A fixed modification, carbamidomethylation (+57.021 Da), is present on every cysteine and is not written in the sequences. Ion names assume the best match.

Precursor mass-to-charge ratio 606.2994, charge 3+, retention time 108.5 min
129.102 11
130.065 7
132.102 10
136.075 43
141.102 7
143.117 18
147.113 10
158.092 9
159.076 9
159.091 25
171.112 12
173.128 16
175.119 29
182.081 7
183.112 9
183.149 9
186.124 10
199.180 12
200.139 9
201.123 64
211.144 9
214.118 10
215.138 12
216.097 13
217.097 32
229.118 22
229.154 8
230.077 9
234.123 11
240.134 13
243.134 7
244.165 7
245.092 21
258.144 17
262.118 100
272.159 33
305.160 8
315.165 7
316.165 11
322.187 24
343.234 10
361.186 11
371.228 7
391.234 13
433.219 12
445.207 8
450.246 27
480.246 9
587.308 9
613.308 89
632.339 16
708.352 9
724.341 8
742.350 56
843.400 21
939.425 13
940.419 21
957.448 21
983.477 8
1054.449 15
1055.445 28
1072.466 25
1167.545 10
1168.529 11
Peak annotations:
262.118,b2+
613.308,y4+
201.123,internal VT
742.350,y5+
136.075,Imm-Y
272.159,internal TGL
175.119,y1+
1055.445,y8-NH3+
450.246,y3+
1072.466,y8+
322.187,y2+
229.118,internal ID
940.419,y7-NH3+
957.448,y7+
843.400,y6+
245.092,b2-NH3+
143.117,internal GL-CO
258.144,internal VTG
173.128,internal VT-CO
632.339,b6+
1054.449,y8-H2O+
939.425,y7-H2O+
240.134,internal VTG-H2O
216.097,internal NT
433.219,y3-NH3+
171.112,internal GL
234.123,a2+
1168.529,y9-NH3+
361.186,b3+
214.118,internal NV
186.124,internal NV-CO
1167.545,y9-H2O+
183.112,internal VT-H2O
230.077,internal DN
158.092,y1-NH3+
159.076,internal TG
724.341,y5-H2O+
305.160,y2-NH3+
445.207,b4-NH3+
315.165,internal NVT
371.228,internal VTGL
First choice: FNVTGLIDNTEYQFR
Estimated probability: 0.99
Modified residues: none
Formula: C82H121N21O26
Error: -1.5 ppm
Share of listed intensity explained: 78%
Cleavages seen: 11 of 14
Taxon: Danio rerio

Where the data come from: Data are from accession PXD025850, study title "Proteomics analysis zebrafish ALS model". This sample is of Danio rerio origin. Sample conditions: material: whole larvae; time: 6 days post fertilization. Enzymatic digestion was performed using trypsin. Instrument for these spectra: Q Exactive.